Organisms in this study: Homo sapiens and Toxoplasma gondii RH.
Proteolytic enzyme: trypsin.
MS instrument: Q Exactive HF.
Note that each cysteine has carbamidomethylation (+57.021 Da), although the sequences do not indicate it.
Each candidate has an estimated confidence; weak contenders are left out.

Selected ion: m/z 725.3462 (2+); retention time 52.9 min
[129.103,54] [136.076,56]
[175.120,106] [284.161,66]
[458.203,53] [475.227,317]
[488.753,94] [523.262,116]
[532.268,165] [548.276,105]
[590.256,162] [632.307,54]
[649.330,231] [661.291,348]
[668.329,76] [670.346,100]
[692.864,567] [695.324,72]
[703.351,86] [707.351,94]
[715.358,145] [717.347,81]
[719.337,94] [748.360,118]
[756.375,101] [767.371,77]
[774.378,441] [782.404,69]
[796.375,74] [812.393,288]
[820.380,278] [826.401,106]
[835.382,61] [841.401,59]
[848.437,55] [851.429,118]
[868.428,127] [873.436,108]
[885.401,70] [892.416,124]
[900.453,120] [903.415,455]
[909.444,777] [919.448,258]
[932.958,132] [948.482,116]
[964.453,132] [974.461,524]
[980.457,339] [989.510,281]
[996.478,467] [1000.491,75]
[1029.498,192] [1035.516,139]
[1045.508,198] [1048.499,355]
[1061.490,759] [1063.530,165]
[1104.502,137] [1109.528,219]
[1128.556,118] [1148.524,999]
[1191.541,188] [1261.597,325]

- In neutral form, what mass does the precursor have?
  Mass (neutral) 1448.678 Da, computed as (m/z − 1.00728) × 2.

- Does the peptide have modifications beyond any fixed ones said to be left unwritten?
  No modifications to list.

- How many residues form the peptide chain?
  Number of residues: 14.

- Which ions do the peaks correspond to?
  y1 +R (175.120); y4 +GQD (475.227); y5 +D (590.256); y6 +A (661.291); y7 +L (774.378); y8 +E (903.415); y9 +A (974.461); y10 +S (1061.490); y11 +S (1148.524); y12 +L (1261.597); y4-NH3 (458.203); b3-H2O (284.161)

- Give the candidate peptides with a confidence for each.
  STLSSAELADGQDR, probability 99%

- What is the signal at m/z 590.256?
  The peak at m/z 590.256 is assigned to y5, which represents the last 5 residues (DGQDR), charge 1+.

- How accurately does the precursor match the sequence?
  Calculated m/z: 725.3444; error: +2.4 ppm.

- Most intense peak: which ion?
  The signal at m/z 1148.524 corresponds to y11, namely the last 11 residues (SSAELADGQDR), charge 1+.

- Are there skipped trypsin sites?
  No.